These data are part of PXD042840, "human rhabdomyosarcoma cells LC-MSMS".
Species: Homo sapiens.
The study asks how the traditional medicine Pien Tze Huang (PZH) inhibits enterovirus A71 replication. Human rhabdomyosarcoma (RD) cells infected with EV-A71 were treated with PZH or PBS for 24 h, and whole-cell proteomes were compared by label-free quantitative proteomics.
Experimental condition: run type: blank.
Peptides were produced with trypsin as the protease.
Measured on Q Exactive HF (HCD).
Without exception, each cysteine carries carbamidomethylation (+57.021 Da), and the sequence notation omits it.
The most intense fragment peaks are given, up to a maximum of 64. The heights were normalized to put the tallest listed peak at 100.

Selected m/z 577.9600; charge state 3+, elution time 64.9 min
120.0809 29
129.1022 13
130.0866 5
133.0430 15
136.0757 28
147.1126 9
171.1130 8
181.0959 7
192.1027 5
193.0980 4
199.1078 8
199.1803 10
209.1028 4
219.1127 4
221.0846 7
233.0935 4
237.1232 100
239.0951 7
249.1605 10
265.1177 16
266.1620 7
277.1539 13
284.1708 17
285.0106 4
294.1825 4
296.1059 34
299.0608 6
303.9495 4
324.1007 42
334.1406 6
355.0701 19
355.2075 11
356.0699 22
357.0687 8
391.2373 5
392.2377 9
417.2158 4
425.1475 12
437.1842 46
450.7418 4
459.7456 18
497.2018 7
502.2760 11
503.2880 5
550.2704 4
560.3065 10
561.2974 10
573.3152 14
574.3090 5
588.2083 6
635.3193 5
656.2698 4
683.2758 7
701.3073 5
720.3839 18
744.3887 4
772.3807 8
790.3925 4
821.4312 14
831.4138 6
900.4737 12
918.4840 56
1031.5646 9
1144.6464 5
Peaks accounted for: [(147.11, "y1 +K"), (284.17, "y2 +H"), (355.21, "y3 +A"), (502.28, "y4 +F"), (573.32, "y5 +A"), (720.38, "y6 +F"), (821.43, "y7 +T"), (918.48, "y8 +P"), (459.75, "y8(2+)"), (1031.56, "y9 +L"), (1144.65, "y10 +L"), (265.12, "b2 +TY"), (425.15, "b3 +C"), (588.21, "b4 +Y"), (129.10, "y1-H2O"), (130.09, "y1-NH3"), (266.16, "y2-H2O"), (900.47, "y8-H2O"), (450.74, "y8-H2O(2+)"), (683.28, "b5-H2O"), (237.12, "a2"), (171.11, "int. PT-CO"), (181.10, "int. PT-H2O"), (199.11, "int. PT"), (209.10, "int. AH"), (219.11, "int. FA"), (249.16, "int. YL-CO"), (277.15, "int. YL"), (296.11, "int. YC-CO"), (324.10, "int. YC"), (417.22, "int. PTFA"), (437.18, "int. CYL"), (550.27, "int. CYLL"), (635.32, "int. PTFAFA"), (120.08, "immonium F"), (133.04, "immonium C(cam)"), (136.08, "immonium Y")]
Sequence: TYCYLLPTFAFAHK
Estimated probability: 99%
Could also be: -
Modified residues: only the fixed ones | Precursor error: +5.3 ppm | Matched intensity: 76% | Taxon: Homo sapiens | Precursor neutral mass: 1730.858 Da | Stretches of unproven order: T1-Y2